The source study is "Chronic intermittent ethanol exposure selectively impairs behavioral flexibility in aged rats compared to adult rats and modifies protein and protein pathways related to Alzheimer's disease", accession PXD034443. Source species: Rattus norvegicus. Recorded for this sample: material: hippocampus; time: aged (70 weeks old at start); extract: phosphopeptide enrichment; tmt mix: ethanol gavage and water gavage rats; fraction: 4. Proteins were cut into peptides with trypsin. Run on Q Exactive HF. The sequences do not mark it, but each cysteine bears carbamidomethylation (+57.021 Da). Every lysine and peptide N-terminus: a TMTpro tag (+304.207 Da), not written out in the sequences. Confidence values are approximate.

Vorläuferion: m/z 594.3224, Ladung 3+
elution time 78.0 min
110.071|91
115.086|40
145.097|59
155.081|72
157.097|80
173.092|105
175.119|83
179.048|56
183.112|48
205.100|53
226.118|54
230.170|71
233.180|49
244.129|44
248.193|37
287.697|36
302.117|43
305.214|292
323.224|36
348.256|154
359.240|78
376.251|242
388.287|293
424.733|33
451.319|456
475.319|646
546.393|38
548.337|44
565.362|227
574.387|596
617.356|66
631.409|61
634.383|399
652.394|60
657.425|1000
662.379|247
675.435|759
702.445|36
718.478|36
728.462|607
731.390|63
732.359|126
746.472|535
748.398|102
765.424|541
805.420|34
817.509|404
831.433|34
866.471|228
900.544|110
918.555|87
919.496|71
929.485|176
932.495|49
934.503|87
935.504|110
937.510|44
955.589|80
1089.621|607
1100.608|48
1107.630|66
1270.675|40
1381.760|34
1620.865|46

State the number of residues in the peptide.
A total of 11 residues.

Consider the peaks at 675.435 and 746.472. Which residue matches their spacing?
gap=71.037; residue=alanine (A); residue mass=71.037

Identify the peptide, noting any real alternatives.
AVVTAATMS[+79.9663]NK
Posterior probability: 0.99

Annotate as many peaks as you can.
- b(4)-H2O, 657.425
- b(4), 675.435
- b(2), 475.319
- b(5)-H2O, 728.462
- b(3), 574.387
- y(4)-H3PO4, 765.424
- b(5), 746.472
- y(1), 451.319
- b(6), 817.509
- y(3)-H3PO4, 634.383
- whole tag, 305.214
- b(1), 376.251
- y(5)-H3PO4, 866.471
- y(2), 565.362
- a(1), 348.256
- y(3), 732.359
- b(7)-H2O, 900.544
- int. TA, 173.092
- b(7), 918.555
- int. TA-H2O, 155.081
- int. TA-CO, 145.097
- int. TAA-H2O, 226.118
- y(2)-NH3, 548.337
- y(6)-H3PO4, 937.510
- int. TAA, 244.129
- a(3), 546.393
- a(5), 718.478

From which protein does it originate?
Metabotropic glutamate receptor 4 (Grm4, P31423), residues 862 to 872.

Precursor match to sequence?
The calculated m/z comes out at 594.3223, for an error of +0.1 ppm.

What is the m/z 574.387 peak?
The peak at m/z 574.387 is assigned to b(3), which represents the first 3 residues (AVV), charge 1+.